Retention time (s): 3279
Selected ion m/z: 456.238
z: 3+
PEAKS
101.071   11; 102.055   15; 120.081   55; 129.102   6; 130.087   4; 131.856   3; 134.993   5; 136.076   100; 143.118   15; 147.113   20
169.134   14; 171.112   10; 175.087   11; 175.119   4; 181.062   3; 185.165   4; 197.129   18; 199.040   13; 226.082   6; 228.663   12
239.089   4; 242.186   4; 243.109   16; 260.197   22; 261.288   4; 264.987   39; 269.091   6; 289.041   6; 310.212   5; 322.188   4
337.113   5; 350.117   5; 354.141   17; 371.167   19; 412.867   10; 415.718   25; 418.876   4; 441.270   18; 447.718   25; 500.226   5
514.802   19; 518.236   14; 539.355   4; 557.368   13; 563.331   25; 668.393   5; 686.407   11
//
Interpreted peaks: 147.113 y1+, 260.197 y2+, 228.663 y4++, 557.368 y5+, 686.407 y6+, 243.109 b2+, 371.167 b3+, 518.236 b4+, 129.102 y1-H2O+, 130.087 y1-NH3+, 242.186 y2-H2O+, 539.355 y5-H2O+, 668.393 y6-H2O+, 226.082 b2-NH3+, 354.141 b3-NH3+, 500.226 b4-H2O+, 101.071 a1+, 169.134 int PV-CO, 197.129 int PV, 310.212 int PVI, 102.055 Imm-E, 120.081 Imm-F, 136.076 Imm-Y
Best hit: QNQFYETPVIK (prob. 99%)
Calculated monoisotopic mass: 1365.6929 Da | Explained intensity: 60% | Bond coverage: 8 of 10 | Organism: Mus musculus | Neutral mass: 1365.692 Da | Stretches of unproven order: Q1-N2, P8-V9

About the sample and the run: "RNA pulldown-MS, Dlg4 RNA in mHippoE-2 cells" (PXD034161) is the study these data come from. Taxon: Mus musculus. The sample: strain: mHippoE-2; material: hippocampal cell line lysate; extract: RNA pulldown, streptavidin-agarose, biotin elution. The proteins had been digested by trypsin. Measurements were performed with Q Exactive HF as the instrument.